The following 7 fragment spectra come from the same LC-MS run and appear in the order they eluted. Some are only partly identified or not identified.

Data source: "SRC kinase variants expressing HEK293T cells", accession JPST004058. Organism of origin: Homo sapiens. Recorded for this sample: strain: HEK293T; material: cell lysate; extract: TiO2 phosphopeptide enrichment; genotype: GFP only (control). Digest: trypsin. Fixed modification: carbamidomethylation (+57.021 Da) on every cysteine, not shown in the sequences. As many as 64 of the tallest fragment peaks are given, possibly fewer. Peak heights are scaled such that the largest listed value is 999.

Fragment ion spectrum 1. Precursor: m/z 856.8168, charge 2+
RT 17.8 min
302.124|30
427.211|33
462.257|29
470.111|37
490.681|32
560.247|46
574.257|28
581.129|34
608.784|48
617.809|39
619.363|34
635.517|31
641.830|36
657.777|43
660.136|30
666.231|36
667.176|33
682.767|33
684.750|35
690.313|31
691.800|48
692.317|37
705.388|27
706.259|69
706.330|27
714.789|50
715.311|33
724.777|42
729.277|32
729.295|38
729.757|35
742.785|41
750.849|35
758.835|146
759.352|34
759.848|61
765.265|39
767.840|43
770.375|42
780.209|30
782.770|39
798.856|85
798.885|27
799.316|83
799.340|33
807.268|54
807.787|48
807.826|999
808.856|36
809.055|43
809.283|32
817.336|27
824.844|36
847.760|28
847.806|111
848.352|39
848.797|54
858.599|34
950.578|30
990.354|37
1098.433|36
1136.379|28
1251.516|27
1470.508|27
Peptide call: WDS(ph)ESNS(ph)ERDVTK
Confidence in the match: uncertain, 40%
Lower-ranked matches: WDS(ph)ES(ph)NSERDVTK - outside chance, 30%; WDS(ph)ESNSERDVT(ph)K - outside chance, 10%; something else - outside chance, 20%
Observed mass: 1711.619 Da
Peak labels, assuming the first: y4 (462.26), y11++ (706.26), y9-NH3 (1098.43), y12-H3PO4++ (714.79), b5-H2O (667.18), parent-H3PO4++ (807.83), parent-H2O++ (847.81)

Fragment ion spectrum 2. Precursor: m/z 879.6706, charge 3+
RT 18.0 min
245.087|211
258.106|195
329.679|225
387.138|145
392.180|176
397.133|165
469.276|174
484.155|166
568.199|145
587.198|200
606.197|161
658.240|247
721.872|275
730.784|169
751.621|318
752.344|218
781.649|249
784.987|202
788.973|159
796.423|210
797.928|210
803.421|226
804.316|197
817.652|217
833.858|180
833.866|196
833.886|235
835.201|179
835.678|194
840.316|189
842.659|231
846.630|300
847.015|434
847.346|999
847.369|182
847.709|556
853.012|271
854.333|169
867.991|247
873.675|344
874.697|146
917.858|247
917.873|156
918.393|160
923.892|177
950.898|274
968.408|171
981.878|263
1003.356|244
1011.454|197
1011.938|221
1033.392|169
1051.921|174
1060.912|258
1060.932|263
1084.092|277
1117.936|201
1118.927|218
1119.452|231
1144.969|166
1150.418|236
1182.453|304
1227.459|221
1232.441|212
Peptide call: DASEDS(ph)AQSGSEGGSGHASAHYMYR
Confidence in the match: outside chance, 20%
Lower-ranked matches: DASEDSAQS(ph)GSEGGSGHASAHYMYR - outside chance, 20%; DASEDSAQSGSEGGSGHAS(ph)AHYMYR - outside chance, 20%; DASEDSAQSGSEGGSGHASAHY(ph)MYR - outside chance, 10%; something else - outside chance, 30%
Observed mass: 2635.990 Da
Peak labels, assuming the first: y16++ (833.86), y21++ (1117.94), y22++ (1182.45), y23+++ (817.65), b21++ (1003.36), b23++ (1150.42), y19-NH3++ (968.41), b6-H3PO4 (587.20), b7-H3PO4 (658.24), parent-H3PO4+++ (847.02), parent-H2O+++ (873.68), parent-H3PO4+++ 13C (847.35)

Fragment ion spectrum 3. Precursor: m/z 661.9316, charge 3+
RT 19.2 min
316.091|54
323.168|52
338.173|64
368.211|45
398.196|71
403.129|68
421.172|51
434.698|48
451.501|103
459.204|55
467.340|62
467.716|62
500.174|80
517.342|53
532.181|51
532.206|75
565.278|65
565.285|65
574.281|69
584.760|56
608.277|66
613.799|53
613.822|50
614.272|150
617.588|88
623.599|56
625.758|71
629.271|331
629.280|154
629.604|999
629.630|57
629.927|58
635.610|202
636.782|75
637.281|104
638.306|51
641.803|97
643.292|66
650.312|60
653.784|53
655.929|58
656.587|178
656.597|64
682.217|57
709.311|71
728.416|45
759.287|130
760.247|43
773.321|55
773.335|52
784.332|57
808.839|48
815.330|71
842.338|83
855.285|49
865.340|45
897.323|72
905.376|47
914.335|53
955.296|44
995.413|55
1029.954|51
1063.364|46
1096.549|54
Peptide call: RDS(ph)EEEFGSERDEYR
Confidence in the match: uncertain, 45%
Lower-ranked matches: RDSEEEFGS(ph)ERDEYR - outside chance, 10%; something else - uncertain, 45%
Observed mass: 1982.773 Da
Peak labels, assuming the first: y12++ (773.32), y14++ (914.34), b12++ (759.29), y14-H3PO4++ (865.34), parent-H3PO4+++ (629.27), parent-H2O+++ (655.93)

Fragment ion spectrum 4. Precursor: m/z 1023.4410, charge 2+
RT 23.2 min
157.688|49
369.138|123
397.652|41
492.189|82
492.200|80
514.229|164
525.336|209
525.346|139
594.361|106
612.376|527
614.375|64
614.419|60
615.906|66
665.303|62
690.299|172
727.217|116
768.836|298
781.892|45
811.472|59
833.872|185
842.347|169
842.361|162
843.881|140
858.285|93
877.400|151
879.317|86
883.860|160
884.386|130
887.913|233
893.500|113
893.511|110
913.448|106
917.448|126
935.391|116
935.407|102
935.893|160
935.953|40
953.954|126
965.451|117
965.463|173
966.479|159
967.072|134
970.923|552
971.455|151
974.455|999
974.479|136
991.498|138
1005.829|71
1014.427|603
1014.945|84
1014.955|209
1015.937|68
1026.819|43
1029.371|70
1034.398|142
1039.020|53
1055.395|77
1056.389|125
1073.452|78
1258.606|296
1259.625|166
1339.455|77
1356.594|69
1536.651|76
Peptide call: KPVTVSPTT(ph)PTS(ph)PTEGEAS
Confidence in the match: uncertain, 45%
Lower-ranked matches: KPVTVSPT(ph)TPTS(ph)PTEGEAS - outside chance, 25%; KPVTVSPTT(ph)PT(ph)SPTEGEAS - outside chance, 10%; KPVTVSPT(ph)TPT(ph)SPTEGEAS - outside chance, 5%; something else - outside chance, 15%
Observed mass: 2044.867 Da
Peak labels, assuming the first: y5 (492.19), y7 (690.30), y10 (1055.40), b5 (525.34), b6 (612.38), b9 (991.50), b12 (1356.59), b15++ (842.36), b17++ (935.41), b18++ (970.92), b6-H2O (594.36), b9-H3PO4 (893.51), b12-H3PO4 (1258.61), b14-H2O++ (768.84), b15-NH3++ (833.87), parent-H3PO4++ (974.46), parent-H2O++ (1014.43), parent-NH3++ (1014.95)

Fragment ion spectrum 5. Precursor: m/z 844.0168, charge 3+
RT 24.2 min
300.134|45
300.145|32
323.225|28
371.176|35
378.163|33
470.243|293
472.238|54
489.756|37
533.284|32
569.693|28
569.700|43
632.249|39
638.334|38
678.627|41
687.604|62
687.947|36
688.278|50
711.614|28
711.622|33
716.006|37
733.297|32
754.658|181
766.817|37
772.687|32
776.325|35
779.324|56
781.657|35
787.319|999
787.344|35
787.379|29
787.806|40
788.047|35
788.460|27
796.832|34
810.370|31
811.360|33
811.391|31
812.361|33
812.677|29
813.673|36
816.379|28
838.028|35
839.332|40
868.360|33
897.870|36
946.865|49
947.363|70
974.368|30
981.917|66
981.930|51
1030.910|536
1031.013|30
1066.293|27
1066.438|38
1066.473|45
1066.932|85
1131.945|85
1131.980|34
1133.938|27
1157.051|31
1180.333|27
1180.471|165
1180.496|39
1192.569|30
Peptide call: AVPMAPAPAS(ph)PGSSNDSSARS(ph)QER
Confidence in the match: uncertain, 40%
Lower-ranked matches: AVPMAPAPAS(ph)PGSSNDSS(ph)ARSQER - outside chance, 10%; AVPMAPAPAS(ph)PGSSNDS(ph)SARSQER - outside chance, 10%; AVPMAPAPAS(ph)PGSS(ph)NDSSARSQER - outside chance, 10%; something else - outside chance, 30%
Observed mass: 2529.029 Da
Peak labels, assuming the first: y5++ (378.16), y14++ (779.32), y17++ (946.87), y19++ (1030.91), y20++ (1066.44), y21++ (1131.95), y22++ (1180.47), y22+++ (787.32), b5 (470.24), b7 (638.33), y17-H3PO4++ (897.87), y19-H3PO4++ (981.92), parent-H3PO4+++ (811.36), int(MAPA) (371.18), y17++ 13C (947.36), y20++ 13C (1066.93)

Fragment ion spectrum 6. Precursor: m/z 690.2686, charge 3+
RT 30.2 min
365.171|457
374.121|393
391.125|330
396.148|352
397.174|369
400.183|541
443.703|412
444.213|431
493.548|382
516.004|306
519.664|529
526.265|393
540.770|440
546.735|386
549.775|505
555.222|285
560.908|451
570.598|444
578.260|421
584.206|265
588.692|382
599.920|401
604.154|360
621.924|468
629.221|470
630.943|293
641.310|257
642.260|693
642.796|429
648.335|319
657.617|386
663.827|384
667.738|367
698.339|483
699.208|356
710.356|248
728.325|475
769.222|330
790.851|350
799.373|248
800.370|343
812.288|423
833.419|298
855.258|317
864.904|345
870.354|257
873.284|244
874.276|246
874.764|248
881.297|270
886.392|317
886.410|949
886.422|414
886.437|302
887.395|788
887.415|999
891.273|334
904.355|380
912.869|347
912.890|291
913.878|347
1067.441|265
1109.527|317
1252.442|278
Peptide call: S(ph)SSM(ox)SS(ph)IDLVSASDDVHR
Confidence in the match: outside chance, 35%
Lower-ranked matches: SS(ph)SM(ox)SS(ph)IDLVSASDDVHR - outside chance, 25%; SSS(ph)M(ox)SS(ph)IDLVSASDDVHR - outside chance, 20%; S(ph)SSM(ox)S(ph)SIDLVSASDDVHR - outside chance, 10%; something else - outside chance, 10%
Observed mass: 2067.784 Da
Peak labels, assuming the first: y4 (526.27), y5 (641.31), y6 (728.33), y7 (799.37), y7++ (400.18), y8 (886.41), y8++ (443.70), y10++ (549.78), y12++ (663.83), y14++ (790.85), y10-H2O++ (540.77), y13-H3PO4++ (698.34), b4-H3PO4 (391.13), b8-H3PO4 (873.28), b11-H2O (1252.44), parent-H3PO4+++ (657.62)

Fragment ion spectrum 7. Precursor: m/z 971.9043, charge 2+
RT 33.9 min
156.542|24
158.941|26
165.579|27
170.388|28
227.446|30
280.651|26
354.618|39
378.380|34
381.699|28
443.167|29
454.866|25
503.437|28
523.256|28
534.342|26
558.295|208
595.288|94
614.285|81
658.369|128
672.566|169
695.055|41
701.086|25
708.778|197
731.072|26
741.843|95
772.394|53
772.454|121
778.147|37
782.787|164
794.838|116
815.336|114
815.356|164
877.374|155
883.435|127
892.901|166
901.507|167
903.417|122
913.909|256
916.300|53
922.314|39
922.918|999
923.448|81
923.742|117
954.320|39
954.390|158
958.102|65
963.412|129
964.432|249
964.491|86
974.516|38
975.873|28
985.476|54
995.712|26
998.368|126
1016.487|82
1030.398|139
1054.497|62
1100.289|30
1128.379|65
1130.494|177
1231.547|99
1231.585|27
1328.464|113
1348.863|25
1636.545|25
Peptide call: GSLTGS(ph)ETDNEDVYTFK
Confidence in the match: uncertain, 45%
Lower-ranked matches: GSLT(ph)GSETDNEDVYTFK - uncertain, 40%; something else - outside chance, 15%
Observed mass: 1941.794 Da
Peak labels, assuming the first: y4 (558.30), y6 (772.39), y9 (1130.49), y10 (1231.55), y7-H2O (883.44), b7-H3PO4 (614.29), parent-H3PO4++ (922.92)